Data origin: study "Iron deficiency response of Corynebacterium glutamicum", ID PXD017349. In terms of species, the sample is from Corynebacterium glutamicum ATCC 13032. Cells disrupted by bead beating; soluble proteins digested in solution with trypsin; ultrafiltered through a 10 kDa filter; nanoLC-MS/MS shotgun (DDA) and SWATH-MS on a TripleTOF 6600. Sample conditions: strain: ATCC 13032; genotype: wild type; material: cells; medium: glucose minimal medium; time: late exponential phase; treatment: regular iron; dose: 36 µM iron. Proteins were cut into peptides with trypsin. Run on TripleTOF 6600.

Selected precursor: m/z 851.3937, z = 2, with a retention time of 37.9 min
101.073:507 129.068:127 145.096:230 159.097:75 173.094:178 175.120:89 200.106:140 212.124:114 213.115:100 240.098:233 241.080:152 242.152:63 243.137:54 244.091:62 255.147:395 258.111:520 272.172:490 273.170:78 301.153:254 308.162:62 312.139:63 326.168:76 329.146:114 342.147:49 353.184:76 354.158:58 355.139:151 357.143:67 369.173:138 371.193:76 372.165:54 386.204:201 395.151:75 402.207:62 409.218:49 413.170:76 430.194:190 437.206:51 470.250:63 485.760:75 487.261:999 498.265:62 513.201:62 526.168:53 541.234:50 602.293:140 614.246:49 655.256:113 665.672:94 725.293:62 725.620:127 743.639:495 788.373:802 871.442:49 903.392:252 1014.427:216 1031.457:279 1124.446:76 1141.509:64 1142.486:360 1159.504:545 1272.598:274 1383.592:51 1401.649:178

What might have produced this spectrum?
TAQEIQQDWDTNPR [99%]

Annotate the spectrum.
[(145.096, "a2"), (173.094, "b2"), (175.120, "y1"), (240.098, "internal-QE-H2O"), (242.152, "internal-IQ"), (243.137, "internal-EI"), (255.147, "y2-NH3"), (258.111, "internal-QE"), (272.172, "y2"), (301.153, "b3"), (329.146, "internal-AQE"), (353.184, "internal-QEI-H2O"), (371.193, "internal-QEI"), (413.170, "b4-NH3"), (430.194, "b4"), (487.261, "y4"), (602.293, "y5"), (788.373, "y6"), (903.392, "y7"), (1014.427, "y8-NH3"), (1031.457, "y8"), (1141.509, "y9-H2O"), (1142.486, "y9-NH3"), (1159.504, "y9"), (1272.598, "y10"), (1401.649, "y11")]

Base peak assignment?
The peak at m/z 487.261 is assigned to y4, which represents the last 4 residues (TNPR), charge 1+.

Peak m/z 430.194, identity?
Assignment for m/z 430.194: b4, i.e. the first 4 residues (TAQE), charge 1+.

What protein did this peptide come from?
Isocitrate lyase (aceA, P42449), residues 9 to 22.

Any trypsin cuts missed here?
The peptide contains none.